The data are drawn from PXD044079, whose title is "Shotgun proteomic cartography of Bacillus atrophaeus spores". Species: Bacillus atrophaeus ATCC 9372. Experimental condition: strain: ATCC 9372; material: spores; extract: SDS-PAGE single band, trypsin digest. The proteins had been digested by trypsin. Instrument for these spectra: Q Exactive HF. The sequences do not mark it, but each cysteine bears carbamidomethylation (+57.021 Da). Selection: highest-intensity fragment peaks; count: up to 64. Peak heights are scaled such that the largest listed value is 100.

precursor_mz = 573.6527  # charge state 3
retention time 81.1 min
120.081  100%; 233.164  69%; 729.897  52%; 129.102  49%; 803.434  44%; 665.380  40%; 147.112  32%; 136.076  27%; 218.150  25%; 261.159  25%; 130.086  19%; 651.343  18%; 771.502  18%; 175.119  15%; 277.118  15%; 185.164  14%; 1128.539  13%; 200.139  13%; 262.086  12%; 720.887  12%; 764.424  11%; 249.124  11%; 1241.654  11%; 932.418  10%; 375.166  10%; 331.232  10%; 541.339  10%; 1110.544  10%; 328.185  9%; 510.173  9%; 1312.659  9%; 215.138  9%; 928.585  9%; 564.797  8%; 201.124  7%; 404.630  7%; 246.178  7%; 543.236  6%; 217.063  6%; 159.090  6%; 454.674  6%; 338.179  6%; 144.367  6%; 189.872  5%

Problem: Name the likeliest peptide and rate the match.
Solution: IFEGTNEINRLTIAK
Assignment confidence: 0.99

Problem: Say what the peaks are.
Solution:
ion	m/z
Imm-F	120.081
y1-H2O	129.102
y1-NH3	130.086
y1	147.112
y2-H2O	200.139
y2-NH3	201.124
internal LT	215.138
y2	218.150
a2	233.164
internal FE-CO	249.124
b2	261.159
internal FE	277.118
y3	331.232
y12++	665.380
y13-H2O++	720.887
y13++	729.897
y14++	803.434
y8	928.585

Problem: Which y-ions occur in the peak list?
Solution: y1, y2, y3, y8, y12, y13 and y14.